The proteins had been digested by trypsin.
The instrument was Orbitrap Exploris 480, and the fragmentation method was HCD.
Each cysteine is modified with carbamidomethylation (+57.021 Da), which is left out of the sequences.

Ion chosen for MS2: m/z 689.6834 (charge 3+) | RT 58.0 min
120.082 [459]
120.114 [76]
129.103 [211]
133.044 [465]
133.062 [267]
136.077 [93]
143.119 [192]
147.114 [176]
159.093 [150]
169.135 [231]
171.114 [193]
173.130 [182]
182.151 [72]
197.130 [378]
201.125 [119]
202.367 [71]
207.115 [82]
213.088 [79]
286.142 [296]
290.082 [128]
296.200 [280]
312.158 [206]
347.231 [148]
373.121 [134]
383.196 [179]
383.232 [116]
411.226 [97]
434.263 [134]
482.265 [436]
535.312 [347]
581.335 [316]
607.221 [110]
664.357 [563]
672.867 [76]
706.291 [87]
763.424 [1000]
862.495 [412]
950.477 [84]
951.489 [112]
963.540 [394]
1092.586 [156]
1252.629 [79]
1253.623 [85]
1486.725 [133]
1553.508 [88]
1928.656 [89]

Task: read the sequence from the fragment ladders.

Precursor (3+) at m/z 689.6834: neutral mass 2066.028 Da.

Series: y; read from: C-terminus; start: water plus a proton (19.018):
y1 147.114: +128.096 = K
y3 347.231: +200.117 = maybe L/I + S, or T + V; order not shown
y4 434.263: +87.032 = S
y5 535.312: +101.049 = T
y6 664.357: +129.045 = E
y7 763.424: +99.067 = V
y8 862.495: +99.071 = V
y9 963.540: +101.045 = T
y10 1092.586: +129.046 = E
y11 1252.629: +160.043 = C(+57.02)
y13 1486.725: +234.096 = maybe A + Y, or F + S, or H + P; order not shown
Step from the last y ion to MH+: 580.31 = an unassigned stretch

b series, N-terminal residue first, counted from a proton (1.007):
b2 171.114: +170.107 = maybe A + V, or G + L/I; order not shown
b3 286.142: +115.028 = D
b4 383.196: +97.054 = P
b5 482.265: +99.069 = V
b6 581.335: +99.070 = V

Reading, N- to C-terminus: <170.107>DPVV<234.096>CETVVETS<200.117>K (unresolved stretches are given as masses).

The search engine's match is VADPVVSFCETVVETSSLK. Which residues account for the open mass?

170.107 = VA (calculated 170.106)
234.096 = SF (calculated 234.100)
200.117 = SL (calculated 200.116)
Calculated mass 2066.024 Da; observed 2066.028 Da.

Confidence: near certain, 99%
Peak identities: y7+ 763.424, y6+ 664.357, imm. C(cam) 133.044, imm. F 120.082, b5+ 482.265, y8+ 862.495, y9+ 963.540, internal PV 197.130, y5+ 535.312, b6+ 581.335, b3+ 286.142, internal PVV 296.200, internal PV-CO 169.135, y1-H2O+ 129.103, internal DPV 312.158, b2+ 171.114, a2+ 143.119, internal TV-CO 173.130, b4+ 383.196, y1+ 147.114, y10+ 1092.586, y3+ 347.231, y4+ 434.263, y13+ 1486.725, internal CE 290.082, internal TV 201.125, internal PVVS 383.232, internal DPVV 411.226, y11+ isotope 1253.623, y11+ 1252.629, internal DP 213.088